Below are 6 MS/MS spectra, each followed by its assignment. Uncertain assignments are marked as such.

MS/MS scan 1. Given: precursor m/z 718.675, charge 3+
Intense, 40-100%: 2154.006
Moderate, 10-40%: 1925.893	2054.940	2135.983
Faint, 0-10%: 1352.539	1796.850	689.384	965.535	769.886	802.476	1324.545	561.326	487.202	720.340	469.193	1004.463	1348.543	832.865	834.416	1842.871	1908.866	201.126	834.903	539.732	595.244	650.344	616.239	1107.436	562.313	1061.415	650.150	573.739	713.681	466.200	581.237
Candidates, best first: {"VEEEEERC[Carbamidomethyl]QYLQAEK[hydroxyisobutyryl]K": 0.90}
Mods: carbamidomethylation on C8 and hydroxyisobutyrylation on K15 | Calculated monoisotopic mass: 2152.9947 Da | Residues the ladder does not order: E6-C8, E14-K15
Interpreted peaks:
* 561.326 = y4
* 689.384 = y5
* 802.476 = y6
* 965.535 = y7
* 769.886 = y11++
* 834.416 = y12++
* 1796.850 = y13
* 1925.893 = y14
* 2054.940 = y15
* 487.202 = b4
* 616.239 = b5
* 1061.415 = b8
* 595.244 = b9++
* 1352.539 = b10
* 832.865 = b13++
* 1004.463 = b15++
* 1908.866 = y14-NH3
* 469.193 = b4-H2O
* 201.126 = a2
* 1324.545 = a10
* 2154.006 = prec

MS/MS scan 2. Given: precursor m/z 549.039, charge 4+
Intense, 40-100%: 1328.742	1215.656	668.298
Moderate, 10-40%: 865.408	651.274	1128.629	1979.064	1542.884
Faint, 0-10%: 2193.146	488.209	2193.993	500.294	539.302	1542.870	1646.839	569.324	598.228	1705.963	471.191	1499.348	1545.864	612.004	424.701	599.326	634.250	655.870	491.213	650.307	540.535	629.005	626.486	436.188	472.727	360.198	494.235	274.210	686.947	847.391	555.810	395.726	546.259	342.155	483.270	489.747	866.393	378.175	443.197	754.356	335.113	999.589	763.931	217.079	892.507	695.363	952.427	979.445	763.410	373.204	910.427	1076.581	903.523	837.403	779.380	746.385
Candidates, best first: {"SQGSQYK[hydroxyisobutyryl]ISEPLHIHQVR": 0.40, "none of these": 0.60}
Interpreted peaks:
* 539.302 = y4
* 999.589 = y8
* 500.294 = y8++
* 1128.629 = y9
* 1215.656 = y10
* 1328.742 = y11
* 1542.870 = y12
* 1705.963 = y13
* 569.324 = y13+++
* 612.004 = y14+++
* 488.209 = b5
* 651.274 = b6
* 865.408 = b7
* 489.747 = b8++
* 555.810 = y9-H2O++
* 599.326 = y10-H2O++
* 655.870 = y11-H2O++
* 471.191 = b5-NH3
* 634.250 = b6-NH3
* 847.391 = b7-H2O
* 2193.146 = prec

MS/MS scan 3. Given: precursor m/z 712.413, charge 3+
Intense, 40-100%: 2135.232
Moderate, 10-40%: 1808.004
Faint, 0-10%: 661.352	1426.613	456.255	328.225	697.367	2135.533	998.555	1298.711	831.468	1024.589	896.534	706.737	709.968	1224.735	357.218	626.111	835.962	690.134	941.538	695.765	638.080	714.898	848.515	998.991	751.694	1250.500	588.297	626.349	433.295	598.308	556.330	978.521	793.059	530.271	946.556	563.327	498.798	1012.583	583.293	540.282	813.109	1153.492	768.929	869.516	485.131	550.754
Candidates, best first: {"IK[hydroxyisobutyryl]FADIHIIGDINIKPNK": 0.35, "none of these": 0.65}
Interpreted peaks:
* 357.218 = y6++
* 941.538 = y8
* 998.555 = y9
* 556.330 = y10++
* 1224.735 = y11
* 1808.004 = y16
* 328.225 = b2
* 661.352 = b5
* 456.255 = b7++
* 1024.589 = b8
* 768.929 = b13++
* 706.737 = prec-NH3+++
* 2135.232 = prec

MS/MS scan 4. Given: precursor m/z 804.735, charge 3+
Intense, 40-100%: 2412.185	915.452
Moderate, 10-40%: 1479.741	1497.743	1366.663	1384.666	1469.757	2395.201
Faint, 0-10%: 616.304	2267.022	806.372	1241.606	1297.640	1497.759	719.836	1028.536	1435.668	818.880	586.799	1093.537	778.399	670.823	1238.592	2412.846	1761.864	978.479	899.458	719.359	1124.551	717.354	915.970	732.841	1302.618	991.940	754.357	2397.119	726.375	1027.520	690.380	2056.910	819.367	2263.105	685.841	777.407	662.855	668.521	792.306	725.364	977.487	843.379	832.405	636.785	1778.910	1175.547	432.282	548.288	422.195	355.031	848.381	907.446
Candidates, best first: {"ETDKYIK[hydroxyisobutyryl]EFGSLPTTPSEQR": 0.20, "ETDK[hydroxyisobutyryl]YIKEFGSLPTTPSEQR": 0.20, "none of these": 0.60}
Same sequence; the site is what is uncertain.
Interpreted peaks (top candidate):
* 616.304 = y5
* 717.354 = y6
* 915.452 = y8
* 1028.536 = y9
* 586.799 = y11++
* 1093.537 = b8
* 1297.640 = b10
* 1384.666 = b11
* 1497.743 = b12
* 1302.618 = y12-NH3
* 1366.663 = b11-H2O
* 1479.741 = b12-H2O
* 1469.757 = a12
* 2412.185 = prec

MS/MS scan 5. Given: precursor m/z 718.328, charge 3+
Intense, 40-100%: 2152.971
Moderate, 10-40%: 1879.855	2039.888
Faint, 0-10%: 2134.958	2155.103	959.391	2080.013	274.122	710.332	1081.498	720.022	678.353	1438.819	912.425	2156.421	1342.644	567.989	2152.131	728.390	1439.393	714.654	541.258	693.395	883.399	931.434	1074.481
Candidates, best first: {"LC[Carbamidomethyl]GPYEK[hydroxyisobutyryl]FIC[Carbamidomethyl]EQEHEK": 0.35, "none of these": 0.65}
Interpreted peaks:
* 959.391 = y7
* 1879.855 = y14
* 2039.888 = y15
* 274.122 = b2
* 1081.498 = b8
* 541.258 = b8++
* 931.434 = y14-H2O++
* 2152.971 = prec

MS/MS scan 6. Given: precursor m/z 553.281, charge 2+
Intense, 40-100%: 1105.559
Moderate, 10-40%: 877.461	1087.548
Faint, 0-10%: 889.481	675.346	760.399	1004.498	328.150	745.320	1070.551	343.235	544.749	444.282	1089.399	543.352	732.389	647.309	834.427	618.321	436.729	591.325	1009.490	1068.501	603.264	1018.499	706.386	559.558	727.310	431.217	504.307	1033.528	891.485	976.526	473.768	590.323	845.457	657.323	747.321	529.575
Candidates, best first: {"TDK[hydroxyisobutyryl]GDQSLR": 0.40, "none of these": 0.60}
Interpreted peaks:
* 618.321 = y5
* 675.346 = y6
* 889.481 = y7
* 1004.498 = y8
* 431.217 = b3
* 603.264 = b5
* 657.323 = y6-H2O
* 436.729 = y7-NH3++
* 1105.559 = prec

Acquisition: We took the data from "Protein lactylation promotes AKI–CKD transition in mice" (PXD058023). The sample was sourced from Mus musculus. The proteins underwent trypsin digestion. Spectra from timsTOF Pro. Where isotope peaks gave a fragment's charge, it was converted to its singly charged m/z.